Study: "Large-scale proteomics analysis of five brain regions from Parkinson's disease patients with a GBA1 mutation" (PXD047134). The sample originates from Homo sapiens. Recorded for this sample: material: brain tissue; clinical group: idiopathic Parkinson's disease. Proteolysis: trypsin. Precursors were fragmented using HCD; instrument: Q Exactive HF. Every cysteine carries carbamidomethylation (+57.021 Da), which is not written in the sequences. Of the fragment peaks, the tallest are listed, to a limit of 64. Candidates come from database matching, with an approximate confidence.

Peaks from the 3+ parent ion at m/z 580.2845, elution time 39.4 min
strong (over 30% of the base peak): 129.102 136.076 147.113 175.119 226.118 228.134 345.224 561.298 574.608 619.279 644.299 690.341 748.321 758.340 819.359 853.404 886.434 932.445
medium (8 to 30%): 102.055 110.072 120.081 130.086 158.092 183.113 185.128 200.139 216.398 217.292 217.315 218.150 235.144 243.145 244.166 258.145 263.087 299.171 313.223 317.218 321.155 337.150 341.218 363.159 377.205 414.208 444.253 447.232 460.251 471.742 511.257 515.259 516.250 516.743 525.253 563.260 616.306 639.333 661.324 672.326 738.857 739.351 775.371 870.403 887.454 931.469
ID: RQETENKYETDLGR
Reliability: 99%
Close rivals: none
Molecular formula: C71H115N23O28; Monoisotopic mass: 1737.8282 Da; Precursor error: +2.0 ppm; Matched intensity: 45%; Bonds covered: 10 of 13; From protein: SH3 and multiple ankyrin repeat domains protein 2 (SHANK2, Q9UPX8); Species: Homo sapiens; Measured neutral mass: 1737.832 Da
Fragment matches:
102.055 → imm(E)
136.076 → imm(Y)
158.092 → y1-NH3
175.119 → y1
243.145 → int. NK
345.224 → y3
414.208 → b3
460.251 → y4
515.259 → b4
516.250 → b8-H2O 2+
516.743 → b8-NH3 2+
525.253 → b8 2+
561.298 → y5
574.608 → p-NH3 3+
616.306 → a5
644.299 → b5
672.326 → y6-H2O
690.341 → y6
758.340 → b6
853.404 → y7
886.434 → b7
Probably co-isolated: AGVLAEGDNASR/2 at m/z 580.29, with b3 228.134, b4 341.218, y4 447.232, y6 619.279, y7 748.321, y8 819.359, y9 932.445